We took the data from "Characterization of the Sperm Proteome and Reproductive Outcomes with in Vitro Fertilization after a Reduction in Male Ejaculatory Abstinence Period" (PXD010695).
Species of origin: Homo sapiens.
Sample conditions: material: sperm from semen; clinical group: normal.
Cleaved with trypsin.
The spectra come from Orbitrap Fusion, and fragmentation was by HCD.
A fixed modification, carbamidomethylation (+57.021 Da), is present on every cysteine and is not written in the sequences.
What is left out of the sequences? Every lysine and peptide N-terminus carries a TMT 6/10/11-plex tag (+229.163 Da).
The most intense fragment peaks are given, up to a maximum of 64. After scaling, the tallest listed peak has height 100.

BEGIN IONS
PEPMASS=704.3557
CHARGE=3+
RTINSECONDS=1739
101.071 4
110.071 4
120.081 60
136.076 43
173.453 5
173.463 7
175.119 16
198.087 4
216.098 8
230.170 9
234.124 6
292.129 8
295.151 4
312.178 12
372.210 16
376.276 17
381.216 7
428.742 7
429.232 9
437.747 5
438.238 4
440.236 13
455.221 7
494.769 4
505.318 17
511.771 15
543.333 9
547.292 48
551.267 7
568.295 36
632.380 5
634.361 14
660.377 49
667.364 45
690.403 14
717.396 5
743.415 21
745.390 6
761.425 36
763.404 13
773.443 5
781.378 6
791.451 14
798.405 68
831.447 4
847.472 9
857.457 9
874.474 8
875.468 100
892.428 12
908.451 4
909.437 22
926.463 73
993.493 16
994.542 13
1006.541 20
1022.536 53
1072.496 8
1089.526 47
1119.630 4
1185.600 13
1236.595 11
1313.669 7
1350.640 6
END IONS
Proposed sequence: STELTNFYQMVQQHR
Posterior probability: 0.99
Also possible: none
Modified residues: only the fixed ones | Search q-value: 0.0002 | Protein: Ciliary microtubule inner protein 2C (CIMIP2C, A6NJV1) | Species: Homo sapiens | Precursor neutral mass: 2110.045 Da | Stretches of unproven order: S1-E3
Fragment assignments:
875.468,b6
926.463,y7
798.405,y6
120.081,Imm-F
1022.536,b7
660.377,b4
547.292,b3
1089.526,y8
667.364,y5
136.076,Imm-Y
761.425,b5
568.295,y4
909.437,y7-NH3
743.415,b5-H2O
175.119,y1
1185.600,b8
440.236,y3
994.542,a7
312.178,y2
1236.595,y9
847.472,a6
230.170,tag ion
857.457,b6-H2O
216.098,internal-TN
292.129,internal-YQ
1072.496,y8-NH3
1313.669,b9
551.267,y4-NH3
455.221,y7-NH3++
781.378,y6-NH3
1350.640,y10
632.380,a4
198.087,internal-TN-H2O
110.071,Imm-H
295.151,y2-NH3
101.071,Imm-Q
Probably mixed in: IAEFTTNLTEEEEK/3 at m/z 704.71, with y1 376.276, y2 505.318, b3 543.333, y3 634.361, b4 690.403, y4 763.404, b5 791.451, y6 993.493, b7 1006.541, b8 1119.630